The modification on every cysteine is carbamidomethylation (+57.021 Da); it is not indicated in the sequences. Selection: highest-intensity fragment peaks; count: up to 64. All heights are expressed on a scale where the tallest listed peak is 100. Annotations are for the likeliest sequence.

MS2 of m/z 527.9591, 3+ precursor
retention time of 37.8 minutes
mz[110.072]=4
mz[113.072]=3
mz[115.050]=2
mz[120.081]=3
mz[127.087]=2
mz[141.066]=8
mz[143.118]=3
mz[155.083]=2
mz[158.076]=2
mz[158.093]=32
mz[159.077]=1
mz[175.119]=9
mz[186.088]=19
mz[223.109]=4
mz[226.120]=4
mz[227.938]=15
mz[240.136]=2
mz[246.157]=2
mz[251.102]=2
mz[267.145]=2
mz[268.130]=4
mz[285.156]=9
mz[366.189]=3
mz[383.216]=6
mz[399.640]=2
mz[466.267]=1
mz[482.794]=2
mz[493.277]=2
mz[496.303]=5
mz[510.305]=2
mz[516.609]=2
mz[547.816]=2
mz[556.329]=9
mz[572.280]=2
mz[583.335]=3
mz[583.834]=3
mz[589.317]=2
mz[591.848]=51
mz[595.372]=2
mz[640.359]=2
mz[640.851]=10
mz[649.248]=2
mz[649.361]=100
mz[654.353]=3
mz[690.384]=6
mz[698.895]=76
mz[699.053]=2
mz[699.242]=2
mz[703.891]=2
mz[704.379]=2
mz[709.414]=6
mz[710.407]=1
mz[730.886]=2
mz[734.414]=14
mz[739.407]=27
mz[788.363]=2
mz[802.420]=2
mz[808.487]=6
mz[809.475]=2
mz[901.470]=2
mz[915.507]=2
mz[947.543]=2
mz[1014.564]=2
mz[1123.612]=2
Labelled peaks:
175.119 y1
246.157 y2
383.216 y3
496.303 y4
595.372 y5
709.414 y6
808.487 y7
482.794 y8++
556.329 y9++
591.848 y10++
649.361 y11++
698.895 y12++
466.267 y12+++
734.414 y13++
186.088 b2
285.156 b3
704.379 b13++
366.189 y3-NH3
547.816 y9-NH3++
583.335 y10-NH3++
640.359 y11-H2O++
640.851 y11-NH3++
690.384 y12-NH3++
267.145 b3-H2O
268.130 b3-NH3
158.093 a2
110.072 Imm-H
120.081 Imm-F
583.834 y10-NH3++ iso1
Assignment: NAVDAFRVNVIHAR
Confidence: very strong
Other contenders: none
PTMs: none; Elemental formula: C69H112N24O19; Monoisotopic mass: 1580.8536 Da; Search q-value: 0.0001; Neutral mass: 1580.855 Da

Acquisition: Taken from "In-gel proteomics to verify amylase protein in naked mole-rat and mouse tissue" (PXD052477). Species in the dataset: Mus musculus and Heterocephalus glaber. Recorded for this sample: extract: in-gel tryptic digest. Proteins were cut into peptides with trypsin. Spectra from Orbitrap Exploris 480, fragmentation method HCD.